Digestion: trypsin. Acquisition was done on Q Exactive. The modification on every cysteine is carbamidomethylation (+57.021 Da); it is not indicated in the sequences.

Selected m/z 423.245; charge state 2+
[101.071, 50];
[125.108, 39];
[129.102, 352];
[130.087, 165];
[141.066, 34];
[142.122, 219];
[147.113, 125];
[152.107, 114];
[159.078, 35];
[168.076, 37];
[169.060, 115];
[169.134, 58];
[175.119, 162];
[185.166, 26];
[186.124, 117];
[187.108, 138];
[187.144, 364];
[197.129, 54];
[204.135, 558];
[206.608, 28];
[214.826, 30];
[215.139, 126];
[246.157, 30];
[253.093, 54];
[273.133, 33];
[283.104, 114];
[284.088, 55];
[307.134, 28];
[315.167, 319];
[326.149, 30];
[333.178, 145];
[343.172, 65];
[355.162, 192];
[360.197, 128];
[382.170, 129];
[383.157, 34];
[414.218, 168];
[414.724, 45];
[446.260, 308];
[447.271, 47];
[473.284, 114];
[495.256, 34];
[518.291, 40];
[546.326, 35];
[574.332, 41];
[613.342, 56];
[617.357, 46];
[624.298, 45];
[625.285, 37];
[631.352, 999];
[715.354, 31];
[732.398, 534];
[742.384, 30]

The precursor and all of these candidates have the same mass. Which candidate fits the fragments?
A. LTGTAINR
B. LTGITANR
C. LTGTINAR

C, peptide LTGTINAR. b and y ion matches: 6 for A, 6 for B and 8 for C.

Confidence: 0.99
Marked peaks:
y(6) 631.352
y(7) 732.398
a(2) 187.144
y(1) 175.119
y(3) 360.197
b(2) 215.139
y(4) 473.284
y(3)-17 343.172
y(6)-18 613.342
b(2)-18 197.129
y(5) 574.332
y(2) 246.157